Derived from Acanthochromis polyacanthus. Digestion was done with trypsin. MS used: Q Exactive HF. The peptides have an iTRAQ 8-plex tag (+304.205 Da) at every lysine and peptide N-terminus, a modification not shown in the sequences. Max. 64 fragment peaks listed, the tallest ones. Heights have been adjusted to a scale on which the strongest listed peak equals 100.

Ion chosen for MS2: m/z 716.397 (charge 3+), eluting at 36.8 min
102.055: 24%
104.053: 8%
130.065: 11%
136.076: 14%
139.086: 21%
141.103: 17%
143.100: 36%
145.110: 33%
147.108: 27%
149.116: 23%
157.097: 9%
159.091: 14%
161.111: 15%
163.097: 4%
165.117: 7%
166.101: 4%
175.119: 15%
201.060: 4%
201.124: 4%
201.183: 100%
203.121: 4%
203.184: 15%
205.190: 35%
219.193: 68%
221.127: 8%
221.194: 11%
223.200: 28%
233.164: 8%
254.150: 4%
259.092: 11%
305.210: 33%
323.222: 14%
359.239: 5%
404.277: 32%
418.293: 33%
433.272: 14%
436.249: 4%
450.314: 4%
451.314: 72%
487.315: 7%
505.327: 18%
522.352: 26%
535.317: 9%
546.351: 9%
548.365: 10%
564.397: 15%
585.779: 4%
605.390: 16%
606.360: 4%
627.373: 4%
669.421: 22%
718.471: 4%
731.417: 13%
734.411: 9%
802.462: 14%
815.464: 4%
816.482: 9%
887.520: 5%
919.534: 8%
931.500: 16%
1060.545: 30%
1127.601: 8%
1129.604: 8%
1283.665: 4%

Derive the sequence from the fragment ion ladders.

Taking the precursor at m/z 716.397 with its charge of 3+, we get a neutral mass of 2146.169 Da.

For the y series, read from the C-terminus and start from water plus a proton (19.018):
y1 451.314: +432.296 = K(+304.21)
y2 522.352: +71.038 = A
y3 669.421: +147.069 = F
y4 816.482: +147.061 = F
Taking the last y ion from MH+ leaves 1330.69 = an open gap

b ladder from the N-terminus, baseline proton = 1.007:
b1 418.293: +417.286 = L/I with the terminal +304.21
b2 505.327: +87.034 = S
b4 731.417: +226.090 = a gap consistent with E + P
b5 802.462: +71.045 = A
b6 931.500: +129.038 = E
b7 1060.545: +129.045 = E

From b 1060.545, y 816.482 and the neutral mass: 271.16 = an open gap

These singly charged ions give only part of the sequence: LS[226.090 Da]AEE[271.16 Da]FFAK. L stands for leucine or isoleucine, which have the same mass.

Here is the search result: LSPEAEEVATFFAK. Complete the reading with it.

Gap 226.090 -> PE (226.095)
Gap 271.16 -> VAT (271.153)
The whole peptide comes to 2146.177 Da, against 2146.169 measured.

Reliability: firm, 98%
Annotated peaks:
102.055: immonium E
305.210: whole tag
418.293: b1
451.314: y1
487.315: b2-H2O
505.327: b2
522.352: y2
535.317: y7-H2O^2
669.421: y3
731.417: b4
802.462: b5
816.482: y4
931.500: b6
1060.545: b7